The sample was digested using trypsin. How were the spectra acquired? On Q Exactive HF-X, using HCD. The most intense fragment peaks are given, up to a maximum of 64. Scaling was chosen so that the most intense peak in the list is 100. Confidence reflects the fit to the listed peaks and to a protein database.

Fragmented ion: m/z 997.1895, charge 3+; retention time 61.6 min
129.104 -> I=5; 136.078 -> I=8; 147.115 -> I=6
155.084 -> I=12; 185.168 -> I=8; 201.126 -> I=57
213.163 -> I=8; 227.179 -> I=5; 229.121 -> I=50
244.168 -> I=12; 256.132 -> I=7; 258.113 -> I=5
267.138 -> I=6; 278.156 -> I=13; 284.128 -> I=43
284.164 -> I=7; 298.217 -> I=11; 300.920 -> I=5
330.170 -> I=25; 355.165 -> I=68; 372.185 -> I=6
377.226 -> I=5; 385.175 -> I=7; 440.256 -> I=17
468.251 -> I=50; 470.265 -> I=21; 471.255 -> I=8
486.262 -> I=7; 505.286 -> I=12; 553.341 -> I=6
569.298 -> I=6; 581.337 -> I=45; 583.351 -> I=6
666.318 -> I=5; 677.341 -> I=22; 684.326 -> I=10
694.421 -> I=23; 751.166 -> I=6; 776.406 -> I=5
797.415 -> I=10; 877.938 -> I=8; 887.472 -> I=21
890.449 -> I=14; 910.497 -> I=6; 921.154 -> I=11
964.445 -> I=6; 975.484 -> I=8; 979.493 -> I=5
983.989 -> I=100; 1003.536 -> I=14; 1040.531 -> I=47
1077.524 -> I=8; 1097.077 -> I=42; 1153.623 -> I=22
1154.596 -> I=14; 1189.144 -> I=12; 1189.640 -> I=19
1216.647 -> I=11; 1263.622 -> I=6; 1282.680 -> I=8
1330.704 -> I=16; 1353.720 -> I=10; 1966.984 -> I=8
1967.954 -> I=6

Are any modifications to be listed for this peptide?
None to report.

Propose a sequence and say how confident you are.
  DITPGEAIIIPDNTWHNVINVGDQVMK (99%)

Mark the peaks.
y1-H2O	129.10
y1	147.12
int. PG	155.08
int. VI-CO	185.17
a2	201.13
int. VI	213.16
int. II	227.18
b2	229.12
int. TPG	256.13
int. GEA	258.11
y2	278.16
int. PGE	284.13
int. AII	298.22
b3	330.17
int. PGEA	355.17
y3	377.23
int. TPGE	385.18
int. PGEAI	468.25
y4	505.29
int. PGEAII	581.34
b7-H2O	666.32
y6	677.34
b7	684.33
y7	776.41
b8	797.42
y15^2+	877.94
y24^3+	887.47
y8	890.45
b9	910.50
y25^3+	921.15
y17-NH3^2+	975.48
y17^2+	983.99
y9	1003.54
y18^2+	1040.53
y19^2+	1097.08
y20^2+	1153.62
y21^2+	1189.14
y21^2+ isotope	1189.64
y11	1216.65
y24^2+	1330.70
y12	1353.72
y17	1966.98